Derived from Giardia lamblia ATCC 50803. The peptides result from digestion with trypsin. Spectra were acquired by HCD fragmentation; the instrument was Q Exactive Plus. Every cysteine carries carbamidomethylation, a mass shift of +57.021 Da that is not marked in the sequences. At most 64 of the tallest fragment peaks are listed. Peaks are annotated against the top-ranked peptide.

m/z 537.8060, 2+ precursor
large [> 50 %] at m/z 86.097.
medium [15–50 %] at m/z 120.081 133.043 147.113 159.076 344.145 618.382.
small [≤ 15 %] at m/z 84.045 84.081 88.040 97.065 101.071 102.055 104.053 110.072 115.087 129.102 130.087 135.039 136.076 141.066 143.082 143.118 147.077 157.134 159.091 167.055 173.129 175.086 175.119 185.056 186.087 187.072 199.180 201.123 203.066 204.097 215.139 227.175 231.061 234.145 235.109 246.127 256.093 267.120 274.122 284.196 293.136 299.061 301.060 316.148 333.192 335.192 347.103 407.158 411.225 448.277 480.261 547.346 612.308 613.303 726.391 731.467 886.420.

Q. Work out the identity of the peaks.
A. 86.097 [imm(L/I)] | 618.382 [y6] | 344.145 [b3] | 147.113 [y1] | 731.467 [y7] | 231.061 [b2] | 335.192 [y3] | 129.102 [y1-H2O] | 88.040 [a1] | 199.180 [internal-LI-CO] | 448.277 [y4] | 84.081 [imm(K-NH3)] | 130.087 [y1-NH3] | 234.145 [y2] | 547.346 [y5] | 316.148 [a3] | 203.066 [a2] | 215.139 [internal-LT] | 284.196 [internal-IAV] | 227.175 [internal-LI]

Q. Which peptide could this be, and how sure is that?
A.
  DDLIAVLTSK (very strong)